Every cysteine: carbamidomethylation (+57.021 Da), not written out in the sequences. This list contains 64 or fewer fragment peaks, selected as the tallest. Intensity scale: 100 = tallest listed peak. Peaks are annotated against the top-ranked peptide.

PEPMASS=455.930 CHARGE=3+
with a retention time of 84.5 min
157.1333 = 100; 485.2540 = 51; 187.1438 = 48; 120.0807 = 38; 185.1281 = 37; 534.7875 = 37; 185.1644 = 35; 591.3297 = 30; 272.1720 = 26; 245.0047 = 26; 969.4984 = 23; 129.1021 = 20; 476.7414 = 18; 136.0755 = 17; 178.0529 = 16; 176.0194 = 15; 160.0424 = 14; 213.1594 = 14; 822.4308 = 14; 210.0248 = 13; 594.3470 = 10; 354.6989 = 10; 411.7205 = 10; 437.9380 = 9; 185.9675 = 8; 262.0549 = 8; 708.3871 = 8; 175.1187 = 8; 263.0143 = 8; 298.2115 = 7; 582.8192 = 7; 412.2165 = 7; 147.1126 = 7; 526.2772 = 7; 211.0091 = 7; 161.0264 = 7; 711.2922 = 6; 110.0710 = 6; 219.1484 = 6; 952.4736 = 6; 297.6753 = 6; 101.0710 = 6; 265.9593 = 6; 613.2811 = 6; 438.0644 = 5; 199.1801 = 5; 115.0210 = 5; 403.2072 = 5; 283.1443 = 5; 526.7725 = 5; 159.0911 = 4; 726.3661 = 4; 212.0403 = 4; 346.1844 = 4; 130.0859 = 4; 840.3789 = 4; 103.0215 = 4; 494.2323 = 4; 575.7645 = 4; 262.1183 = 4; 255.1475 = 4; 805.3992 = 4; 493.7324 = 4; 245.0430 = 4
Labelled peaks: 175.12 = y1 +R | 272.17 = y2 +P | 594.35 = y5 +HGK | 297.68 = y5^2+ | 708.39 = y6 +N | 354.70 = y6^2+ | 822.43 = y7 +N | 411.72 = y7^2+ | 969.50 = y8 +F | 485.25 = y8^2+ | 534.79 = y9^2+ +V | 591.33 = y10^2+ +L | 185.13 = b2 +AI | 298.21 = b3 +L | 255.15 = y2-NH3 | 346.18 = y6-NH3^2+ | 805.40 = y7-NH3 | 403.21 = y7-NH3^2+ | 952.47 = y8-NH3 | 476.74 = y8-NH3^2+ | 526.28 = y9-NH3^2+ | 582.82 = y10-NH3^2+ | 157.13 = a2 | 185.16 = int(LV-CO) | 213.16 = int(LV) | 262.12 = int(FN) | 110.07 = imm. H | 120.08 = imm. F
Proposed peptide: AILVFNNHGKPR [confident, 99%]
Modified residues: none
Intensity explained: 62%
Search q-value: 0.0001
Source protein: Adaptor protein complex AP-3 small chain sigma3 (or, Q9W1E8)

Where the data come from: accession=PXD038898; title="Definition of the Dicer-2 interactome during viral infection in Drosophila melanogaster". Species: Drosophila melanogaster. The study maps in vivo protein partners of Dicer-2 in adult fruit flies by anti-GFP immunoprecipitation and mass spectrometry. Dicer-2 null flies complemented with wild-type, helicase-mutant or RNase III-mutant GFP::Dicer-2 were compared with control lines (wild-type and GFP-expressing) after mock (TRIS) or Drosophila C virus injection, in triplicate. Sample conditions: material: whole adult flies; extract: anti-GFP immunoprecipitate. Proteins were cut into peptides with trypsin. Spectra were acquired on Q Exactive.